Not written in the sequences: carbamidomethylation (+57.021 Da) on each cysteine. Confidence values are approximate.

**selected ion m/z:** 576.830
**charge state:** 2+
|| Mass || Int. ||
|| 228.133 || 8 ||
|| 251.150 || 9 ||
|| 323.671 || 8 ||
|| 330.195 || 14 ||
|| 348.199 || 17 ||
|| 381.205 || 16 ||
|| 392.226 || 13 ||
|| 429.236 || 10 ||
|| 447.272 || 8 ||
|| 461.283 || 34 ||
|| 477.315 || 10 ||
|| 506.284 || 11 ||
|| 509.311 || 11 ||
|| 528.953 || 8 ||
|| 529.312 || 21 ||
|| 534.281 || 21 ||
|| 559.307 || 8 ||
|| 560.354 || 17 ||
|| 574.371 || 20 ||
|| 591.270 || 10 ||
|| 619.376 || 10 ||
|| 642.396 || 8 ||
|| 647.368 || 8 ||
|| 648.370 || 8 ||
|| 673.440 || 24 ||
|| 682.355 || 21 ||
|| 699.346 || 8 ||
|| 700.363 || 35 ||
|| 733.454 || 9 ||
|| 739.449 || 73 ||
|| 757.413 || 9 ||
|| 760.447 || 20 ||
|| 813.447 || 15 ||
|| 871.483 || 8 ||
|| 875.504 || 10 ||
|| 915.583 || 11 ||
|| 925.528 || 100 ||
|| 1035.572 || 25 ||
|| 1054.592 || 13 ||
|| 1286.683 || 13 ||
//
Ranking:
1. VQWPLHILF (confidence 0.99)
Modifications: none; Formula: C59H85N13O11; Matched intensity: 46%; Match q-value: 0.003; Peptide ends: one end was not made by the enzyme; Order not shown by the fragments: V1-Q2, I7-F9
Annotation:
529.31 → y4
642.40 → y5
739.45 → y6
925.53 → y7
228.13 → b2
381.21 → b6^2
429.24 → b7-NH3^2
461.28 → PLHI internal
477.32 → LHIL internal
534.28 → WPLH internal
574.37 → PLHIL internal

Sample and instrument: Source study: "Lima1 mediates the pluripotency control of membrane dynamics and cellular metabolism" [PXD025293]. In terms of species, the sample is from Mus musculus. Sample conditions: treatment: proximity-dependent biotinylation of Lima1 interactors; extract: anti-biotin antibody enrichment of biotinylated peptides. The proteins were cleaved with trypsin. Mass spectrometer: timsTOF Pro. These are deconvoluted peaks, so an ion of higher charge, the precursor included, can appear at its 1+ m/z.